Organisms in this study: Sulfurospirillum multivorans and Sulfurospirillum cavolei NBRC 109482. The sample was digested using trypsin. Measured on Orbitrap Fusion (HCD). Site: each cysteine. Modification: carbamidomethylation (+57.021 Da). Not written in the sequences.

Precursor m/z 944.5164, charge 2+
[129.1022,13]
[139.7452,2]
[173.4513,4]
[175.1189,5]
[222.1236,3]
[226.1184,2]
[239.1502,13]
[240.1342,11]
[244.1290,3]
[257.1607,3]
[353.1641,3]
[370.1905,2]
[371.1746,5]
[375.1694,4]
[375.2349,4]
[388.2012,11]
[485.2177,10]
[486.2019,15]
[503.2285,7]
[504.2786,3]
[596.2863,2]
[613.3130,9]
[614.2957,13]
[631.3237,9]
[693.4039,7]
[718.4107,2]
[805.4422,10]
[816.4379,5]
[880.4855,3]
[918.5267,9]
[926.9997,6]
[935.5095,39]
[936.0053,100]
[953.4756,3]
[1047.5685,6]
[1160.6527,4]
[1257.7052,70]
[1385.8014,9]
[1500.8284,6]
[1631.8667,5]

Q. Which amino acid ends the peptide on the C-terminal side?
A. It is arginine (R).

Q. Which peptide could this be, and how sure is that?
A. QKMDKPLEISTIETVR
Match probability: 0.99
Could also be: none in contention

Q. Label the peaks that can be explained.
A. {"p-NH3++": 936.01, "y11": 1257.71, "p-H2O++": 935.51, "b4-NH3": 486.20, "b5-NH3": 614.30, "b2-H2O": 239.15, "b2-NH3": 240.13, "b3": 388.20, "b4-H2O": 485.22, "y7": 805.44, "b5-H2O": 613.31, "y8": 918.53, "y12": 1385.80, "b5": 631.32, "b4": 503.23, "y12++": 693.40, "y9": 1047.57, "y13": 1500.83, "y1": 175.12, "y14++": 816.44, "y14": 1631.87, "b3-NH3": 371.17, "y3": 375.23, "y10": 1160.65, "int(KMD)": 375.17, "b2": 257.16, "int(DK)": 244.13, "y4": 504.28, "y15++": 880.49, "b8-NH3": 953.48, "b3-H2O": 370.19, "y6": 718.41}

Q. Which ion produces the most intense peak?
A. Identity of m/z 936.0053: p-NH3++ - the whole peptide after loss of ammonia.

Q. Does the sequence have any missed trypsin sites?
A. Yes, 1: after K2.